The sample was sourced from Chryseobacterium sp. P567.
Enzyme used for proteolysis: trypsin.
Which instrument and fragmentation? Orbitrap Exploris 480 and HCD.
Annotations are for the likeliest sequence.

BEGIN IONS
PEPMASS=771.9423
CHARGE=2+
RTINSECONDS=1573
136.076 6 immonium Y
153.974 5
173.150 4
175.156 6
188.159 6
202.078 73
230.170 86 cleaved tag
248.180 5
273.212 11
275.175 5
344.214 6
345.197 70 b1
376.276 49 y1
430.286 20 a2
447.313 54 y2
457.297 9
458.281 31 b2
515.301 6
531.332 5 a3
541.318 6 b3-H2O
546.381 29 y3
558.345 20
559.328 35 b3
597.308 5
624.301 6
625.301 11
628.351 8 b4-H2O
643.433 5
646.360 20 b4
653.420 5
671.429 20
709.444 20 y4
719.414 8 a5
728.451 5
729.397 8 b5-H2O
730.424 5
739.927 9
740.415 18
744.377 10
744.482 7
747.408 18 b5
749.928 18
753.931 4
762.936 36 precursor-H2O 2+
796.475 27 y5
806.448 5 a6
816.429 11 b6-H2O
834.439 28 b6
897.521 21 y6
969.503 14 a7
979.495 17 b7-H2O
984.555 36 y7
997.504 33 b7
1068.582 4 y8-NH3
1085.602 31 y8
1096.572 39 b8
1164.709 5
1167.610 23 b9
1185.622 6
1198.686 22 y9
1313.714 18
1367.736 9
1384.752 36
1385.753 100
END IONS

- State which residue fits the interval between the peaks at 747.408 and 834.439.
  A gap of 87.031 fits serine (S), residue mass 87.032.

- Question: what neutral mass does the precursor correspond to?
  1541.870 Da [(m/z − 1.00728) × 2].

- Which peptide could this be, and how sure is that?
  [TMT6plex]-N[Deamidated]LTSTSYVAK[TMT6plex] (firm, 99%)